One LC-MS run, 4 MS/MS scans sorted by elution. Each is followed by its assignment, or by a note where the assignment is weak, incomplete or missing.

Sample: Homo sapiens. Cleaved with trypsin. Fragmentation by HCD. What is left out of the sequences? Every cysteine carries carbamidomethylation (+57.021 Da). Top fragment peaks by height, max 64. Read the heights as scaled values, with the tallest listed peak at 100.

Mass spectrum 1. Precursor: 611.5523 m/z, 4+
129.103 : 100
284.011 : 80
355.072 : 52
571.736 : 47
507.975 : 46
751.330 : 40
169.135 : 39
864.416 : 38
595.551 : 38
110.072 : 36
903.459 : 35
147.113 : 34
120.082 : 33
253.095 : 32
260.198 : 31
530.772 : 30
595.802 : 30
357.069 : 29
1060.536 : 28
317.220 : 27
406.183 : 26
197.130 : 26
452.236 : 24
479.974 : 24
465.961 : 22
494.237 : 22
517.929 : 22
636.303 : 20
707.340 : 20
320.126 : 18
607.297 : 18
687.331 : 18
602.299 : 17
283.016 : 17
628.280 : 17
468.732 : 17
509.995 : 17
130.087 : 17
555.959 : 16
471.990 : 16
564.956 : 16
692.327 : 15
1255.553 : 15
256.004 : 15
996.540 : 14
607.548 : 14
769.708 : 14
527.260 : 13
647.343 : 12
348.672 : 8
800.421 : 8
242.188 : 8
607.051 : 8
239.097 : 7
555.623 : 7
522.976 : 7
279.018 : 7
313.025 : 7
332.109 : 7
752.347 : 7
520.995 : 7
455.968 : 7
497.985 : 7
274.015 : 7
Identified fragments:
129.103	y(1)-H2O+
571.736	b(10)++
751.330	y(7)+
864.416	y(8)+
595.551	p-CH4SO++++
110.072	H immonium
147.113	y(1)+
253.095	b(2)+
260.198	y(2)+
530.772	y(10)++
595.802	p-CH4SO++++ M+1
1060.536	y(10)+
317.220	y(3)+
406.183	b(7)++
494.237	b(13)+++
636.303	y(6)+
607.297	p-NH3++++
687.331	y(7)-CH4SO+
628.280	b(11)++
130.087	y(1)-NH3+
564.956	b(15)+++
692.327	b(12)++
1255.553	b(11)+
996.540	y(10)-CH4SO+
607.548	p-NH3++++ M+1
527.260	b(14)+++
348.672	b(6)++
800.421	y(8)-CH4SO+
242.188	y(2)-H2O+
607.051	p-H2O++++
332.109	int DSE
Rank 1: HDSIKDDSEDLKPVIDGM(+15.99)DGIK
ID confidence: 0.99
Alternatives: none
Protein's organism: Homo sapiens

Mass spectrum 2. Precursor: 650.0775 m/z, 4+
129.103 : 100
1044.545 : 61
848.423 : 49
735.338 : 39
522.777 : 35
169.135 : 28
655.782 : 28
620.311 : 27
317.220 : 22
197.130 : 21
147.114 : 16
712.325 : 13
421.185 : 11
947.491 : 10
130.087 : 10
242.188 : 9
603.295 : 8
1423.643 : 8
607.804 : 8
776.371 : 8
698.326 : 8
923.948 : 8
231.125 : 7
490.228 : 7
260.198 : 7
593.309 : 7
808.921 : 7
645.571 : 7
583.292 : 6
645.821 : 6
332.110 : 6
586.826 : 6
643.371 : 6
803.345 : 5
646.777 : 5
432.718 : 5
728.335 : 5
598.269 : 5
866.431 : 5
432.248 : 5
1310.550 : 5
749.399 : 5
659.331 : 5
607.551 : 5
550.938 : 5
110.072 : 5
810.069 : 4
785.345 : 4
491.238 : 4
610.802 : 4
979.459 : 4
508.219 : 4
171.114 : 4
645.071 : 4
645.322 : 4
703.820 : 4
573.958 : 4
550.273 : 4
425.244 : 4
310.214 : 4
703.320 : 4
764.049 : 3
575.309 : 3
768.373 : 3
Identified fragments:
129.103	y(1)-H2O+
1044.545	y(10)+
848.423	y(8)+
735.338	y(7)+
522.777	y(10)++
169.135	int PV-CO
620.311	y(6)+
317.220	y(3)+
197.130	int PV
147.114	y(1)+
947.491	y(9)+
130.087	y(1)-NH3+
242.188	y(2)-H2O+
607.804	y(22)++++ M+1
923.948	y(17)++
260.198	y(2)+
808.921	y(15)++
645.571	p-H2O++++
645.821	p-NH3++++
332.110	int DSE
586.826	y(11)++
643.371	y(12)++
866.431	p+++
432.248	y(4)+
607.551	y(22)++++
550.938	b(14)+++
110.072	H immonium
491.238	b(8)++
171.114	b(1)+
425.244	int PVID
310.214	int PVI
764.049	y(21)+++
768.373	b(13)-H2O++
Rank 1: (+42.01)-KHDSIKDDSEDLKPVIDGMDGIK
ID confidence: 0.99
Alternatives: none
Protein's organism: Homo sapiens

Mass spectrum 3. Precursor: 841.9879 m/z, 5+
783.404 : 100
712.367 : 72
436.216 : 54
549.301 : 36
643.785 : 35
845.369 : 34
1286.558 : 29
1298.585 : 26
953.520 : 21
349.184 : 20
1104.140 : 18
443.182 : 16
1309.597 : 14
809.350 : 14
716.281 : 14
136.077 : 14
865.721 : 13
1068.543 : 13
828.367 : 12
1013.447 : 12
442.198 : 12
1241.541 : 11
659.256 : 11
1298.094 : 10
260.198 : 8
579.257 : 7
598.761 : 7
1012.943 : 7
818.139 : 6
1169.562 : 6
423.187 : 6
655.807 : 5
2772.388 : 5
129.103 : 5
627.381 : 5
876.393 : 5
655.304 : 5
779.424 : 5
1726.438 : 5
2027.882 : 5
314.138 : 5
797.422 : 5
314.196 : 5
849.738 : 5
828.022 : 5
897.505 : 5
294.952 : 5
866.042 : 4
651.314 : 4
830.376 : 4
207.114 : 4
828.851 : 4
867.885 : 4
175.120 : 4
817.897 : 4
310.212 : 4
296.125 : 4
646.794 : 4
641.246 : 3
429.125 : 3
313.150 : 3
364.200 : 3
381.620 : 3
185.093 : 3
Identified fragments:
783.404	y(7)+
712.367	y(6)+
436.216	y(4)+
549.301	y(5)+
643.785	b(11)++
845.369	b(7)+
1286.558	b(11)+
1298.585	b(23)++ M+1
953.520	y(9)+
349.184	y(3)+
1104.140	b(30)+++
443.182	int PSEE
136.077	Y immonium
865.721	b(23)+++
1068.543	y(10)+
442.198	int PSQE
1241.541	b(22)++
659.256	int PSEETD
1298.094	b(23)++
579.257	b(10)++
423.187	b(7)++
876.393	y(24)+++
314.138	int PSE
828.022	b(22)+++
175.120	y(1)+
296.125	int PSE-H2O
313.150	int PSQ
185.093	int PS
Rank 1: KHMDSVM(+15.99)PSQEPPVDDKNEDADLPSEETDGIAYISSSR
ID confidence: 0.50
Alternatives: KHM(+15.99)DSVMPSQEPPVDDKNEDADLPSEETDGIAYISSSR (confidence 0.40)
Protein's organism: Homo sapiens

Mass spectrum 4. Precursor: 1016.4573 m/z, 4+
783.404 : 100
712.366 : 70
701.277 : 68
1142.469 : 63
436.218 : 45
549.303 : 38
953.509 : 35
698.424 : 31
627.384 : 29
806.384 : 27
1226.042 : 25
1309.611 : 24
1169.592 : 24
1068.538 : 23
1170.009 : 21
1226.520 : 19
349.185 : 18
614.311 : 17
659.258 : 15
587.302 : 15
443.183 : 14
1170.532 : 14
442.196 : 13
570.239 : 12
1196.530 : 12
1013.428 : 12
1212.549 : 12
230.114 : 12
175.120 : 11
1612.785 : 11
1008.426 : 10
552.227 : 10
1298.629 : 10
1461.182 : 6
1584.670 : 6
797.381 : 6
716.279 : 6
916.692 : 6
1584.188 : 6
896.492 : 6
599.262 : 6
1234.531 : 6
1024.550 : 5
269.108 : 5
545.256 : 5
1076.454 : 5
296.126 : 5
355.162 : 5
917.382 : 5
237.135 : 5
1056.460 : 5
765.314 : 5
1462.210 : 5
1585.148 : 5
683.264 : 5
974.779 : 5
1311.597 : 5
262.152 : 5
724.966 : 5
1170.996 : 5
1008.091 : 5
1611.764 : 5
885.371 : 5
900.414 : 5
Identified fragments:
783.404	y(7)+
712.366	y(6)+
701.277	b(6)+
1142.469	b(10)+
436.218	y(4)+
549.303	y(5)+
953.509	y(9)+
806.384	y(15)++
1169.592	y(11)+
1068.538	y(10)+
1226.520	b(22)++
349.185	y(3)+
659.258	int PSEETD
443.183	b(8)++
442.196	int PSQE
570.239	b(5)+
1013.428	b(9)+
175.120	y(1)+
552.227	b(5)-H2O+
1298.629	y(12)+
1461.182	y(27)++
797.381	y(15)-H2O++
896.492	y(8)+
269.108	b(2)+
355.162	int QEP
683.264	b(6)-H2O+
262.152	y(2)+
1611.764	y(15)+
885.371	b(8)+
Rank 1: HMDSVMPSQEPPVDDKN(+0.98)EDADLPSEETDGIAYISSSR
ID confidence: 0.55
Alternatives: HMDSVMPSQEPPVDDKNEDADLPSEETDGIAYISSSR via the M+1 peak (confidence 0.40)
Protein's organism: Homo sapiens